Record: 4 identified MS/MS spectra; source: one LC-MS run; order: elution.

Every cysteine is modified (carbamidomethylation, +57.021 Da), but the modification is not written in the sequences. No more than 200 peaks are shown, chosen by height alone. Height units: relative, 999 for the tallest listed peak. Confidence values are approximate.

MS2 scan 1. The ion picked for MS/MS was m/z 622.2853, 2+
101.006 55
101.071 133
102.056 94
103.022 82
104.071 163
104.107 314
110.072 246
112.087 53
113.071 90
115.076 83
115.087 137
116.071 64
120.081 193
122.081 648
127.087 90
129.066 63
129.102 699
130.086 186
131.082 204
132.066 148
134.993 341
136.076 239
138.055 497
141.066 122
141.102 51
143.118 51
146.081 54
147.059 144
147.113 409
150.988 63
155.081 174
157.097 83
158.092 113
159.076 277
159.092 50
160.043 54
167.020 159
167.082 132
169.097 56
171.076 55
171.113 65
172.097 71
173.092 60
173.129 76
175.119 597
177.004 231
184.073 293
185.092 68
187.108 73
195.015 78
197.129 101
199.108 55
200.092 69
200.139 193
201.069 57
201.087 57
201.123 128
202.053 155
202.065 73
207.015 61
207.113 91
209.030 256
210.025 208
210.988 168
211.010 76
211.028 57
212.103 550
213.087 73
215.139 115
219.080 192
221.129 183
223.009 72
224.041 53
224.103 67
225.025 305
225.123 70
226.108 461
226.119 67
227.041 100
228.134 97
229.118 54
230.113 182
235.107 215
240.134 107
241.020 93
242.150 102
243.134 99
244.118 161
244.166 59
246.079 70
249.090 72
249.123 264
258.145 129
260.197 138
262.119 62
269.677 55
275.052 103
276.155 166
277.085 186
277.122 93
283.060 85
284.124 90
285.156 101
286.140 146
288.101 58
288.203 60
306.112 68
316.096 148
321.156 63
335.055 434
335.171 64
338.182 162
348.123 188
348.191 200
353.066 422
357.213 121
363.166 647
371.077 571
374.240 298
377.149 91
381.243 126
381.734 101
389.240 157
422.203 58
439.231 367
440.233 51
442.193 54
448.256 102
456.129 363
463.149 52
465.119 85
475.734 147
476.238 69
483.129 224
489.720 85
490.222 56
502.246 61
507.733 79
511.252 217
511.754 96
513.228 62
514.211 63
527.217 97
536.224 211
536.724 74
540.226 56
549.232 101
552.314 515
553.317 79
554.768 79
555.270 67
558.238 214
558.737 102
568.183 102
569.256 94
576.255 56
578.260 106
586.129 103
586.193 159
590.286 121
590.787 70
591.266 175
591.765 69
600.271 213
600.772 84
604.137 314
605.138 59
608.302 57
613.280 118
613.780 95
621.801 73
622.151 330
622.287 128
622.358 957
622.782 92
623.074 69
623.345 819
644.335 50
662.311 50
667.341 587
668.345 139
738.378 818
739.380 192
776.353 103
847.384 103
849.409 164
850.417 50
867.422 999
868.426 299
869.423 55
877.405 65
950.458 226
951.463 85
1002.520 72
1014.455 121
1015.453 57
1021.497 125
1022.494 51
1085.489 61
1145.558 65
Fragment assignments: 102.056 imm(E) | 112.087 imm(R-NH3) | 131.082 a2 | 136.076 imm(Y) | 141.066 b2-H2O | 158.092 y1-NH3 | 159.076 b2 | 175.119 y1 | 212.103 b3-H2O | 230.113 b3 | 288.101 int(SAM[Oxidation]-H2O) | 306.112 int(SAM[Oxidation]) | 321.156 y2-NH3 | 338.182 y2 | 348.123 int(AM[Oxidation]E) | 377.149 b4 | 422.203 y3-NH3 | 439.231 y3 | 440.233 y3 isotope | 442.193 b5-CH4SO | 463.149 int(M[Oxidation]EAD) | 475.734 y8-CH4SO++ | 476.238 y8-CH4SO++ isotope | 507.733 y8++ | 513.228 b6-CH4SO | 552.314 y4 | 553.317 y4 isotope | 590.286 parent-CH4SO++ | 590.787 parent-CH4SO++ isotope | 613.280 parent-H2O++ | 613.780 parent-H2O++ isotope | 622.287 parent++ | 667.341 y5 | 668.345 y5 isotope | 738.378 y6 | 739.380 y6 isotope | 849.409 y7-H2O | 850.417 y7-H2O isotope | 867.422 y7 | 868.426 y7 isotope | 869.423 y7 2nd isotope | 950.458 y8-CH4SO | 951.463 y8-CH4SO isotope | 1014.455 y8 | 1015.453 y8 isotope | 1021.497 y9-CH4SO | 1022.494 y9-CH4SO isotope | 1085.489 y9
Putative peptide: ASAM[Oxidation]EADITYR
ID confidence: firm
Modifications: oxidation on M4; Elemental formula: C51H82N14O20S; Precursor mass error: +0.8 ppm

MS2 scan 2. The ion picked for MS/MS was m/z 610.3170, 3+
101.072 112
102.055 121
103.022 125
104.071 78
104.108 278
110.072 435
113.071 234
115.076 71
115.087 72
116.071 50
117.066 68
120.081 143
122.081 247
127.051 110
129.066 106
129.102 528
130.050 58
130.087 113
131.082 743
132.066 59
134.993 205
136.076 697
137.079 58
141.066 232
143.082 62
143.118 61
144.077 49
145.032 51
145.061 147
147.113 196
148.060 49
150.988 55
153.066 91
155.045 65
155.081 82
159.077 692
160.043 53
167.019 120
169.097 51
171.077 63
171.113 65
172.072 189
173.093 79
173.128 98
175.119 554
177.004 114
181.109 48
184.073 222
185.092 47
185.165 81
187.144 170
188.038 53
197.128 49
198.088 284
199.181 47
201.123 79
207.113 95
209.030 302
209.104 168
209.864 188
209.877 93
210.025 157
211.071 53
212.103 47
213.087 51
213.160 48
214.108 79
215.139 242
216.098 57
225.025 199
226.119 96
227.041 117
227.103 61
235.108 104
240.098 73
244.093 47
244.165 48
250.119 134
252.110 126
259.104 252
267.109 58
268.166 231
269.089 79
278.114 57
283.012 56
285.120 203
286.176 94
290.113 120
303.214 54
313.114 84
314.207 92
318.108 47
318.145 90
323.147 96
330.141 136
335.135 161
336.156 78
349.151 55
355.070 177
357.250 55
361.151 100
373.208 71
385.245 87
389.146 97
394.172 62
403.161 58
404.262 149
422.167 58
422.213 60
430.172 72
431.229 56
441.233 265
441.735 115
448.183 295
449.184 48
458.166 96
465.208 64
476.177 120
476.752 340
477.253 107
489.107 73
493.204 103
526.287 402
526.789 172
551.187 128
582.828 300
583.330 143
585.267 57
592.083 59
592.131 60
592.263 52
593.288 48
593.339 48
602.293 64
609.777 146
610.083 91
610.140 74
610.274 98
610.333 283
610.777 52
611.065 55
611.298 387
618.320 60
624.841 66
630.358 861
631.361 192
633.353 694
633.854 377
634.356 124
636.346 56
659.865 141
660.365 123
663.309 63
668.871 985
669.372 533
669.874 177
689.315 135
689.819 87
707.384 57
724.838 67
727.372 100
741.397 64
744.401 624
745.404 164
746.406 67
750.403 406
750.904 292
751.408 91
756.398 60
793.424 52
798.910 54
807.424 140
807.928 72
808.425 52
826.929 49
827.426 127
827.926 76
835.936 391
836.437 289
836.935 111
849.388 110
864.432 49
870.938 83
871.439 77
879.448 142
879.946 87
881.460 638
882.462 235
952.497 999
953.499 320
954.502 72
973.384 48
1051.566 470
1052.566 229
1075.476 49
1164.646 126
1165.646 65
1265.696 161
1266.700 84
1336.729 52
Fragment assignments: 102.055 imm(E) | 110.072 imm(H) | 117.066 int(SG-CO) | 127.051 int(SG-H2O) | 131.082 a2 | 136.076 imm(Y) | 137.079 imm(Y) isotope | 141.066 b2-H2O | 143.118 int(VA-CO) | 144.077 int(GN-CO) | 145.061 int(SG) | 155.081 int(AT-H2O) | 159.077 b2 | 171.113 int(VA) | 172.072 int(GN) | 173.093 int(AT) | 175.119 y1 | 181.109 int(AH-CO) | 185.165 int(LV-CO) | 187.144 int(TL-CO) | 197.128 int(TL-H2O) | 198.088 b3-H2O | 207.113 int(YA-CO) | 209.104 int(AH) | 212.103 int(NP) | 213.160 int(LV) | 215.139 int(TL) | 216.098 b3 | 227.103 int(PE) | 235.108 int(YA) | 250.119 int(NY-CO) | 252.110 int(HN) | 259.104 int(SGN) | 268.166 int(ATL-H2O) | 278.114 int(NY) | 286.176 int(ATL) | 303.214 y2 | 313.114 b4-NH3 | 314.207 int(TLV) | 318.145 int(YAT-H2O) | 323.147 int(AHN) | 330.141 b4 | 335.135 int(GNY) | 336.156 int(YAT) | 349.151 int(NYA) | 385.245 int(ATLV) | 404.262 y3 | 422.167 int(SGNY) | 422.213 int(VAHN) | 441.233 y7++ | 441.735 y7++ isotope | 465.208 a5 | 476.177 b5-NH3 | 476.752 y8++ | 477.253 y8++ isotope | 493.204 b5 | 526.287 y9++ | 526.789 y9++ isotope | 582.828 y10++ | 583.330 y10++ isotope | 624.841 y11-NH3++ | 630.358 y5 | 631.361 y5 isotope | 633.353 y11++ | 633.854 y11++ isotope | 634.356 y11++ 2nd isotope | 659.865 y12-H2O++ | 660.365 y12-H2O++ isotope | 668.871 y12++ | 669.372 y12++ isotope | 669.874 y12++ 2nd isotope | 727.372 y6-NH3 | 741.397 y13-H2O++ | 744.401 y6 | 745.404 y6 isotope | 746.406 y6 2nd isotope | 750.403 y13++ | 750.904 y13++ isotope | 751.408 y13++ 2nd isotope | 798.910 y14-NH3++ | 807.424 y14++ | 807.928 y14++ isotope | 808.425 y14++ 2nd isotope | 826.929 y15-H2O++ | 827.426 y15-NH3++ | 827.926 y15-NH3++ isotope | 835.936 y15++ | 836.437 y15++ isotope | 836.935 y15++ 2nd isotope | 864.432 y7-NH3 | 870.938 y16-NH3++ | 871.439 y16-NH3++ isotope | 879.448 y16++ | 879.946 y16++ isotope | 881.460 y7 | 882.462 y7 isotope | 952.497 y8 | 953.499 y8 isotope | 954.502 y8 2nd isotope | 1051.566 y9 | 1052.566 y9 isotope | 1164.646 y10 | 1165.646 y10 isotope | 1265.696 y11 | 1266.700 y11 isotope | 1336.729 y12
Putative peptide: ASGNYATLVAHNPETKR
ID confidence: firm
Modifications: none; Elemental formula: C78H125N25O26; Precursor mass error: +3.5 ppm

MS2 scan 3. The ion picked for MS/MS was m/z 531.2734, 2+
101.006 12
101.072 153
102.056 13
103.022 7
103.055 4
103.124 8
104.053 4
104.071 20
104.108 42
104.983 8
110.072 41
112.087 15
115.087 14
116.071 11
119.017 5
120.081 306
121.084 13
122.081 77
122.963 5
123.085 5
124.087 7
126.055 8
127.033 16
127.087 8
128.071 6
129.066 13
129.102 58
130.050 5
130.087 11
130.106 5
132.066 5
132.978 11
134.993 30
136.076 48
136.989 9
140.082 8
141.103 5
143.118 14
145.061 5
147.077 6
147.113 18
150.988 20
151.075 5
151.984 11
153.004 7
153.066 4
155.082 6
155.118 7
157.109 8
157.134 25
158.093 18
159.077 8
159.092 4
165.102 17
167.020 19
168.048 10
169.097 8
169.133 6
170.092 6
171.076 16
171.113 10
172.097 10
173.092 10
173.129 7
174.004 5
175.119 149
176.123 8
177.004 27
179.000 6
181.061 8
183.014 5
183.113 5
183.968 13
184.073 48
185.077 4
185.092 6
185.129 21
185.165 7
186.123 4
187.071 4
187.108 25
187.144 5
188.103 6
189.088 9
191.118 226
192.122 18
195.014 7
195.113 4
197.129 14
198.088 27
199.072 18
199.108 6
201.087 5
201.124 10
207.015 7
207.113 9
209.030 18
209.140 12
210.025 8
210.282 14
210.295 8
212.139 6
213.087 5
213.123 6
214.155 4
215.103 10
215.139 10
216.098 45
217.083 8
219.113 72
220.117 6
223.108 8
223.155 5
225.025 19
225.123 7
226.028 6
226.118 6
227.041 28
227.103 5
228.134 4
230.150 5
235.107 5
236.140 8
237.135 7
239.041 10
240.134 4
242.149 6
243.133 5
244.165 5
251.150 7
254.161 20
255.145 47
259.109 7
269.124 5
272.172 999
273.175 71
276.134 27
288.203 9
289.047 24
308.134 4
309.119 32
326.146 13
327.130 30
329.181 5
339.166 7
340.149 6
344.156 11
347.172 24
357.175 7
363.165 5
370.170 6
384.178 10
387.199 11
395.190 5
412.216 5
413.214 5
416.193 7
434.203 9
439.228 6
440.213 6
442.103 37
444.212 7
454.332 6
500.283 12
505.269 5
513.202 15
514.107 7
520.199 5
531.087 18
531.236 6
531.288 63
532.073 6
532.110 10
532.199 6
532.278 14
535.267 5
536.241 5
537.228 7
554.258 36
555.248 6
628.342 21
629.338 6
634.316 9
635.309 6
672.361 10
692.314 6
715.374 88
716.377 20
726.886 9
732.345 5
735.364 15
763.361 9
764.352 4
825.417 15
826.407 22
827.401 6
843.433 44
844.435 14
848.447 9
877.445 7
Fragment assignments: 101.072 imm(Q) | 112.087 imm(R-NH3) | 120.081 imm(F) | 121.084 imm(F) isotope | 157.109 y1-H2O | 158.093 y1-NH3 | 175.119 y1 | 176.123 y1 isotope | 185.092 int(DP-CO) | 188.103 int(QS-CO) | 191.118 a2 | 192.122 a2 isotope | 198.088 int(QS-H2O) | 213.087 int(DP) | 214.155 int(QI-CO) | 216.098 int(QS) | 219.113 b2 | 220.117 b2 isotope | 242.149 int(QI) | 254.161 y2-H2O | 255.145 y2-NH3 | 272.172 y2 | 273.175 y2 isotope | 276.134 int(FQ) | 326.146 int(QSQ-H2O) | 329.181 int(SQI) | 344.156 int(QSQ) | 347.172 b3 | 357.175 int(QID) | 363.165 int(FQS) | 370.170 y3-NH3 | 387.199 y3 | 413.214 y7-H2O++ | 416.193 b4-H2O | 434.203 b4 | 444.212 int(SQID) | 500.283 y4 | 628.342 y5 | 715.374 y6 | 716.377 y6 isotope | 825.417 y7-H2O | 826.407 y7-NH3 | 843.433 y7 | 844.435 y7 isotope
Putative peptide: AFQSQIDPR
ID confidence: firm
Modifications: none; Elemental formula: C46H72N14O15; Precursor mass error: +2.0 ppm

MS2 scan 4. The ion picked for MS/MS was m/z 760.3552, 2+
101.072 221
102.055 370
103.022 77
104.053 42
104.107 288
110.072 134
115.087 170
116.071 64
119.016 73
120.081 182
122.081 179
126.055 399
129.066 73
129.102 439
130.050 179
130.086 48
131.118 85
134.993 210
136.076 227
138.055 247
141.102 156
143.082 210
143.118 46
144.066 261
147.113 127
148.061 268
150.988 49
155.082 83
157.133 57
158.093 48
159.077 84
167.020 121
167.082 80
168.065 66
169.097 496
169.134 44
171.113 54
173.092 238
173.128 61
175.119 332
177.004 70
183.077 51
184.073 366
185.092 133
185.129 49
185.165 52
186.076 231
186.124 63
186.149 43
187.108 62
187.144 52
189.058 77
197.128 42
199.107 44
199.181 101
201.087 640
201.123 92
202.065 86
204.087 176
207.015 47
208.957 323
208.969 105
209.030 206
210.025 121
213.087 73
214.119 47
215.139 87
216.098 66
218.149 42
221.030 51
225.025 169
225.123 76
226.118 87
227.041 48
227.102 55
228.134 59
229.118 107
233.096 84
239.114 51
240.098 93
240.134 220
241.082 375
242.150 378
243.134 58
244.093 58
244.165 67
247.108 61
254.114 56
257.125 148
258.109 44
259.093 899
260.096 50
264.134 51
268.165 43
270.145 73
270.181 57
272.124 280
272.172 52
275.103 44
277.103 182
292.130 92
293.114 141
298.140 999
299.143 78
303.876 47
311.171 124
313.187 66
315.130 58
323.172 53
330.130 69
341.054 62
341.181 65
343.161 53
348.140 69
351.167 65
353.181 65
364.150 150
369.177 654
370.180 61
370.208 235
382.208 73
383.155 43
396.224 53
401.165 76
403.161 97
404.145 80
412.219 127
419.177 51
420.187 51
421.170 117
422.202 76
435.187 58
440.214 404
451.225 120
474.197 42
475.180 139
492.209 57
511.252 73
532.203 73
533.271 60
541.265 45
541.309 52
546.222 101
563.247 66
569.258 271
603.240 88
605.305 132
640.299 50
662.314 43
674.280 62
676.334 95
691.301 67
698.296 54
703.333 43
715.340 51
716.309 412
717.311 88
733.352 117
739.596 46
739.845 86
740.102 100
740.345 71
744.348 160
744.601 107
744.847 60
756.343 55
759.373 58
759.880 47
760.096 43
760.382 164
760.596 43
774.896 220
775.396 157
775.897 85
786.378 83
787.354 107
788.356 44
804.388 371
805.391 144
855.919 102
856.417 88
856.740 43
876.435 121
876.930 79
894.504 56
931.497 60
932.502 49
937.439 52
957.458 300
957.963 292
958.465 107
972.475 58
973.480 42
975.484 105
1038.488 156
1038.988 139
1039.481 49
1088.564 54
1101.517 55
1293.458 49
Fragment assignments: 101.072 imm(Q) | 102.055 imm(E) | 130.050 y1-H2O | 136.076 imm(Y) | 148.061 y1 | 225.123 b2-NH3 | 242.150 b2 | 259.093 y2-H2O | 260.096 y2-H2O isotope | 277.103 y2 | 330.130 y3-H2O | 348.140 y3 | 353.181 b3-NH3 | 370.208 b3 | 401.165 y4-H2O | 419.177 y4 | 533.271 b4 | 662.314 b5 | 698.296 y7-H2O | 715.340 b6-H2O | 716.309 y7 | 717.311 y7 isotope | 733.352 b6 | 786.378 b7-H2O | 787.354 y8 | 788.356 y8 isotope | 804.388 b7 | 805.391 b7 isotope | 972.475 b9 | 973.480 b9 isotope | 1101.517 b10
Putative peptide: LQQYEAAPAEAAEE
ID confidence: good
Modifications: none; Elemental formula: C65H98N16O26; Precursor mass error: +7.9 ppm

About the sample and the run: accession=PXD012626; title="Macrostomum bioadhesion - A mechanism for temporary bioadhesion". The sample was taken from Macrostomum lignano. The protease here was trypsin. For these measurements the instrument was Q Exactive and fragmentation was done by HCD.